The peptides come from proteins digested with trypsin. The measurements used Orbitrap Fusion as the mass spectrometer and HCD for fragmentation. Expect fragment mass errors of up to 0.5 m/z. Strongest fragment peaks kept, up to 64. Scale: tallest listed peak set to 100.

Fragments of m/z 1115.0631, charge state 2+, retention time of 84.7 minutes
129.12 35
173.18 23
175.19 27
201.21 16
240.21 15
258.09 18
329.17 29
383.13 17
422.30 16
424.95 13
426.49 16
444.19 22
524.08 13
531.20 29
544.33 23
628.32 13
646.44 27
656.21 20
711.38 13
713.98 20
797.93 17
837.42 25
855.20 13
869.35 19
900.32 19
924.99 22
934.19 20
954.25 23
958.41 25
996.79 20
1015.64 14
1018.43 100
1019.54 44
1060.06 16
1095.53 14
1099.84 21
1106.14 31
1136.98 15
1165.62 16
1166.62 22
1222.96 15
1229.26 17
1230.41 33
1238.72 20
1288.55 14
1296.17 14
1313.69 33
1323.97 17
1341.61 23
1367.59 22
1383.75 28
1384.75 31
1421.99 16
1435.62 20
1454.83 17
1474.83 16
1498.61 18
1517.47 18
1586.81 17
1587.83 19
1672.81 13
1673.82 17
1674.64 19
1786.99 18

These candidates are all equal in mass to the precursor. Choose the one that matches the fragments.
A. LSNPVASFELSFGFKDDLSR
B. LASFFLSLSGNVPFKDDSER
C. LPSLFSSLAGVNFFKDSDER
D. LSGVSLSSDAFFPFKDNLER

Option D: LSGVSLSSDAFFPFKDNLER.

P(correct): 0.99
Explained peaks:
a2	173.18
y1	175.19
b2	201.21
b3-H2O	240.21
b3	258.09
a4	329.17
b5	444.19
y4	531.20
y5-H2O	628.32
y5	646.44
y8	1018.43
y8 isotope	1019.54
precursor-H2O++	1106.14
y9	1165.62
y11	1383.75
y12	1498.61
y14	1672.81
y14 isotope	1673.82